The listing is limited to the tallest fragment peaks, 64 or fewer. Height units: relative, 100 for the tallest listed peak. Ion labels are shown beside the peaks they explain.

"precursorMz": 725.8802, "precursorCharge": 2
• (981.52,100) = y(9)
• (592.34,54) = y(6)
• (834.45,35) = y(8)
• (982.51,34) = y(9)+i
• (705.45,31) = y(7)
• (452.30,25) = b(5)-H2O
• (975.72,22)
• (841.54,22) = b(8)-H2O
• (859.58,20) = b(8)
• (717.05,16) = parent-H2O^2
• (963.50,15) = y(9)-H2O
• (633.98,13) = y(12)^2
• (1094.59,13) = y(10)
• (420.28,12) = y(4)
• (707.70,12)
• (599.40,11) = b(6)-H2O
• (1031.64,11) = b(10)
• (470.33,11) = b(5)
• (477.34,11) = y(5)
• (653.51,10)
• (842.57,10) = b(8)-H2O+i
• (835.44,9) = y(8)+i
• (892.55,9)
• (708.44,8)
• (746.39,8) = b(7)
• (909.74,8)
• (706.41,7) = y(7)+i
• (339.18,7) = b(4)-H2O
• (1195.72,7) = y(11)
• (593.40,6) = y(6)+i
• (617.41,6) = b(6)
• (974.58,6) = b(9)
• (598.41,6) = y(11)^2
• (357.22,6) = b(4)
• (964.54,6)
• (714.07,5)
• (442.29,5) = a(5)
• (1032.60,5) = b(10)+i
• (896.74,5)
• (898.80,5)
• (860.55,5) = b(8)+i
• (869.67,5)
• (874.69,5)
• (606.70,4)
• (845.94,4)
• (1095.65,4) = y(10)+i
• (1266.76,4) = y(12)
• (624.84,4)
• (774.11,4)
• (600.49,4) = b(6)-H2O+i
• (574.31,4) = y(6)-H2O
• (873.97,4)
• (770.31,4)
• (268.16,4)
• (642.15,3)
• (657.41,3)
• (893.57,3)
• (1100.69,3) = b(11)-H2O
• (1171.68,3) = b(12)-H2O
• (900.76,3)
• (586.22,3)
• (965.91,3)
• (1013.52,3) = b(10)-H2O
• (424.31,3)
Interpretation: ALATIFELN[Deamidated]GSASR (confidence 0.99)
Modifications: deamidation on N9
Monoisotopic mass: 1449.7464 Da
Precursor mass error: -0.4 ppm
Share of listed intensity explained: 79%
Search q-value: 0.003

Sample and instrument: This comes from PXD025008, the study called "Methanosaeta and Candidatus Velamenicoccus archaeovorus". The sample: run type: fraction series; organism: Methanosaeta and Candidatus Velamenicoccus archaeovorus (enrichment culture); material: cells; medium: methanogenic medium with limonene as carbon source; extract: 10 000 S pellet (10kS cells); fraction: gel slice 01. The peptides come from proteins digested with trypsin. Instrument = LTQ Orbitrap Velos; fragmentation = CID. The fragment scans are low resolution (about ±0.5 m/z).